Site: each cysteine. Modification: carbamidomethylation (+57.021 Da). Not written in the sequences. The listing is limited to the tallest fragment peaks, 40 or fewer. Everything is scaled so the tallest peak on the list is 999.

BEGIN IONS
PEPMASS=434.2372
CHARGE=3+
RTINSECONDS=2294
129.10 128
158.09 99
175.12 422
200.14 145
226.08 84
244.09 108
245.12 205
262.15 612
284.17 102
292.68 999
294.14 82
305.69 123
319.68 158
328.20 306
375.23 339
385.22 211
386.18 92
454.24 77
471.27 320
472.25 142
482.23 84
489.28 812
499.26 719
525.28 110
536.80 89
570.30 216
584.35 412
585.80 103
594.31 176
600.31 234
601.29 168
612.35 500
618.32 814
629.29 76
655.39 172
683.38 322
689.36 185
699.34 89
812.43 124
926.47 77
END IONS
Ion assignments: 175.12 is y1 | 262.15 is y2 | 375.23 is y3 | 489.28 is y4 | 618.32 is y5 | 689.36 is y6 | 536.80 is y9 2+ | 594.31 is y10 2+ | 385.22 is b3 | 499.26 is b4 | 612.35 is b5 | 683.38 is b6 | 812.43 is b7 | 926.47 is b8 | 158.09 is y1-NH3 | 245.12 is y2-NH3 | 471.27 is y4-H2O | 472.25 is y4-NH3 | 600.31 is y5-H2O | 601.29 is y5-NH3 | 585.80 is y10-NH3 2+ | 482.23 is b4-NH3 | 584.35 is a5 | 655.39 is a6 | 226.08 is internal EN-H2O | 244.09 is internal EN | 386.18 is internal DRN
Sequences that fit:
1. LDRNLAENISR (99%)
Calculated monoisotopic mass: 1299.6895 Da
Mass error: +0.2 ppm
Bond coverage: 10 of 10
Order not fixed by the main ion series: none

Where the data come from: organism=Homo sapiens. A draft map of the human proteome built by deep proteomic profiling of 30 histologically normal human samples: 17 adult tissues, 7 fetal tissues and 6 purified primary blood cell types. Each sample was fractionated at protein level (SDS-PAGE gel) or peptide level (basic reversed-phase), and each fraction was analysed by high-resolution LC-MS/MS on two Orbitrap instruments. The sample: clinical group: histologically normal; time: fetal; material: liver; extract: basic reversed-phase peptide fractionation; method: basic reversed-phase fractionation, LTQ Orbitrap Elite; fraction: 25. The spectra were recorded with HCD fragmentation.